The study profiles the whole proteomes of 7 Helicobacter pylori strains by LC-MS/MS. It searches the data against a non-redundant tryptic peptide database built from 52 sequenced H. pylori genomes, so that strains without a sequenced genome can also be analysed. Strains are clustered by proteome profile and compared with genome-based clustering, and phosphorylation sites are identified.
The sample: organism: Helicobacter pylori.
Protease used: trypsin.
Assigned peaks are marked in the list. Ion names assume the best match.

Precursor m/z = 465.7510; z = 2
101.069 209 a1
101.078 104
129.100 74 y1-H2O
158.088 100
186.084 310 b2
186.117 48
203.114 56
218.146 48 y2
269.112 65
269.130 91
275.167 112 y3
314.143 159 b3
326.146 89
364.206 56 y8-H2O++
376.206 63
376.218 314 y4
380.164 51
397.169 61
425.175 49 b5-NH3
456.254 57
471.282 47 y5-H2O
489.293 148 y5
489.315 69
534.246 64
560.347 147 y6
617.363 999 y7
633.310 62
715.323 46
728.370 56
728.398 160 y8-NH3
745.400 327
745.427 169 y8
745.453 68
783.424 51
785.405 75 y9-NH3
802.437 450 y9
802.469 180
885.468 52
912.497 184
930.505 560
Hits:
1. (cam)-AGQGAITGAK: 85%
Modifications: carbamidomethylation on the N-terminus; Formula: C38H67N13O14; Calculated mass: 929.4930 Da; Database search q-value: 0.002; Order not shown by the fragments: A9-K10